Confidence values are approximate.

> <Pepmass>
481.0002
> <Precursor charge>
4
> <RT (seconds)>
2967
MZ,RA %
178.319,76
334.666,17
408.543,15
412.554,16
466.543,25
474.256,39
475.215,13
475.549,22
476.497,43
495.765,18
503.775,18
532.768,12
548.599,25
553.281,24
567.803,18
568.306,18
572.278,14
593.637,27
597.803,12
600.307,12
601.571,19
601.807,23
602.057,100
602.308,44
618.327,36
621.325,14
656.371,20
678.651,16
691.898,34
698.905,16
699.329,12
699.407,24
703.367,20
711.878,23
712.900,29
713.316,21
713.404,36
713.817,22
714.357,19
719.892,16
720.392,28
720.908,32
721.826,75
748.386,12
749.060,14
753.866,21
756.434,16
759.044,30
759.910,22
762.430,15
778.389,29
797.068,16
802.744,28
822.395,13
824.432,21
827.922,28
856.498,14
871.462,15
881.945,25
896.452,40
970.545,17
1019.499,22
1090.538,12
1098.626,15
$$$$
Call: AADELSVTQSALSHQVHK, low, 50%; AADELSVTQSAISHQVHK, low, 50%
I/L variants: identical fragment masses.
Precursor neutral mass: 1919.972 Da
Fragment annotation (best match): 476.497 precursor-H2O^4+, 896.452 c17^2+, 618.327 y11^2+, 778.389 c15^2+, 827.922 c16^2+, 593.637 y16^3+, 881.945 z16^2+, 1019.499 c10, 759.910 z14^2+, 824.432 z15^2+, 703.367 c7, 714.357 c14^2+, 568.306 y10^2+ iso1, 503.775 y9^2+, 567.803 y10^2+, 495.765 z9^2+, 412.554 y11^3+, 1090.538 c11

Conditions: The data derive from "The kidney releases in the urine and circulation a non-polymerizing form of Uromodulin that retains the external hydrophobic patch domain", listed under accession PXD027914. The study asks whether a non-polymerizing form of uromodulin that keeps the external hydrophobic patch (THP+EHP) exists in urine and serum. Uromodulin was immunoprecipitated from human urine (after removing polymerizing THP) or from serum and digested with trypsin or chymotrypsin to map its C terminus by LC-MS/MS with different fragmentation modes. The sample: organism: Homo sapiens; method: Orbitrap Fusion Lumos, trypsin digest, EThcD. Proteins were subjected to digestion with trypsin. Fragmentation mode: EThcD.